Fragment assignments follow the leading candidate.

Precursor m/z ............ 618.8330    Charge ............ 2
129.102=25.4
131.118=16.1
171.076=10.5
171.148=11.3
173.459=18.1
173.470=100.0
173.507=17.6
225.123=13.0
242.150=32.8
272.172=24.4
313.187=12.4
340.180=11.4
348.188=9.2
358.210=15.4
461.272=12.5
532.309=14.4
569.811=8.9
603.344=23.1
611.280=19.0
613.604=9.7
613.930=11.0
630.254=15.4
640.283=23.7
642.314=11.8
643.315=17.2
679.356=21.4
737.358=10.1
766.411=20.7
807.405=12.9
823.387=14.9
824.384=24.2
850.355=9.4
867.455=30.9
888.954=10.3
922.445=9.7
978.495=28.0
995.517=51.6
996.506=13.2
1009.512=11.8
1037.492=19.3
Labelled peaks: 995.52: y9; 242.15: b2; 867.46: y8; 978.50: y9-NH3; 129.10: y1-H2O; 603.34: y6; 766.41: y7; 532.31: y5; 225.12: b2-NH3; 461.27: y4; 348.19: y3
Top hit: LQQTYAALNSK, 99%
Mods: none
Molecular formula: C54H89N15O18
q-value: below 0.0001

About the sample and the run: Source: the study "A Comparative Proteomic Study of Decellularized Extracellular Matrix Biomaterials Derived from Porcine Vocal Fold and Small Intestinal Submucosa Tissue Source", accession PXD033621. This sample is of Sus scrofa origin. Conditions of this sample: material: vocal fold; treatment: decellularized. Protease used: trypsin. Instrument for these spectra: Orbitrap Fusion.